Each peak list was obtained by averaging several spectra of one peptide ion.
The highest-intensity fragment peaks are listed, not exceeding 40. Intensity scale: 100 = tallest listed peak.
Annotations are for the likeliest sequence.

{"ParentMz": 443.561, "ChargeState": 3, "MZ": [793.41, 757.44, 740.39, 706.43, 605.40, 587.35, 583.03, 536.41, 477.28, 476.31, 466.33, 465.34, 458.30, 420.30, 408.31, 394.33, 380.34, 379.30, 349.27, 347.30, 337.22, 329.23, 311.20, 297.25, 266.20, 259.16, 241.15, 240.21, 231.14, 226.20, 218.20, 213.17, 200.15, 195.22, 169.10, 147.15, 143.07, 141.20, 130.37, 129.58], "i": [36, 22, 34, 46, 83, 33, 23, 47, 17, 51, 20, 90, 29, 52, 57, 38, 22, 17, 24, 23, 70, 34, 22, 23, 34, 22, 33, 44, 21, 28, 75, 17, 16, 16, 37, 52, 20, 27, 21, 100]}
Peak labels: 147.15 is y1, 218.20 is y2, 347.30 is y3, 476.31 is y4, 605.40 is y5, 706.43 is y6, 793.41 is y7, 226.20 is b2, 394.33 is b4, 465.34 is b5, 536.41 is b6, 200.15 is y2-H2O, 458.30 is y4-H2O, 583.03 is b12-H2O++, 466.33 is b5 iso1, 477.28 is y4 iso1
Possible identities:
1) KPPAAASTEEEAK, 99%
PTMs: none; Elemental formula: C56H93N15O22; Cleavages seen: 10 of 12; Order not fixed by the main ion series: K1-P2, P3-A4

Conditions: Derived from Zea mays. Frag. method: HCD. Fragments were measured at unit resolution, so match them within 0.5 m/z.